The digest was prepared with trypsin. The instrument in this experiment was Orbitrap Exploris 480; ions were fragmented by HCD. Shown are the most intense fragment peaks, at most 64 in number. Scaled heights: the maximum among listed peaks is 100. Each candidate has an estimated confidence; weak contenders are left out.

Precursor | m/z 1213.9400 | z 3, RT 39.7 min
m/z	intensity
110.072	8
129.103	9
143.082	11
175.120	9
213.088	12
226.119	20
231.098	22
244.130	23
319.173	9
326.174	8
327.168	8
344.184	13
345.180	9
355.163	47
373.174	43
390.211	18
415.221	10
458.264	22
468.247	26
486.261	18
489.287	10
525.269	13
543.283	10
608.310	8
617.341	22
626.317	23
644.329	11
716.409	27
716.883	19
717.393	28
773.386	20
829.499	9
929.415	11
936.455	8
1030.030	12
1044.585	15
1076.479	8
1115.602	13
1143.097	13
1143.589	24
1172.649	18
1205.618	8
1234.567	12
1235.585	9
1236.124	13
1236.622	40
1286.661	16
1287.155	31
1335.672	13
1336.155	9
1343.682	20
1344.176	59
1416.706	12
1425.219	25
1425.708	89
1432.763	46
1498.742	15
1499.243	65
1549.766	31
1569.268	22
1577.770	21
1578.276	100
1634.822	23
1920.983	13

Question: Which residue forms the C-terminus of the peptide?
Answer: Arginine, R.

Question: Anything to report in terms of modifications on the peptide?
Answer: No.

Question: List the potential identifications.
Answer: AATELGTFYNTGEGGLHPDLYPYGANTIVQVASGR, confident

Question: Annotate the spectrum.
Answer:
175.120: y1+
319.173: y3+
390.211: y4+
489.287: y5+
617.341: y6+
716.409: y7+
829.499: y8+
1044.585: y10+
1172.649: y12+
1432.763: y14+
716.883: y14++
1920.983: y18+
1143.097: y22++
1236.124: y24++
1286.661: y25++
1343.682: y26++
1425.219: y27++
1498.742: y28++
1577.770: y30++
143.082: b2+
244.130: b3+
373.174: b4+
486.261: b5+
543.283: b6+
644.329: b7+
1234.567: b23++
1416.706: y27-NH3++
1569.268: y30-NH3++
226.119: b3-H2O+
355.163: b4-H2O+
468.247: b5-H2O+
525.269: b6-H2O+
626.317: b7-H2O+
773.386: b8-H2O+
936.455: b9-H2O+
345.180: a4+
458.264: a5+
213.088: int. PD
231.098: int. TE
326.174: int. PDL
344.184: int. TEL
415.221: int. ATEL
110.072: immonium H
1143.589: y22++ M+1
1287.155: y25++ M+1
1344.176: y26++ M+1

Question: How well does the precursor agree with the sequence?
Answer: The mass error is +9.3 ppm, as the calculated m/z is 1213.9287.

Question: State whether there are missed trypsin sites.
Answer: There are none.

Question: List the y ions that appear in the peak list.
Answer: y1, y3, y4, y5, y6, y7, y8, y10, y12, y14, y18, y22, y24, y25, y26, y27, y28 and y30.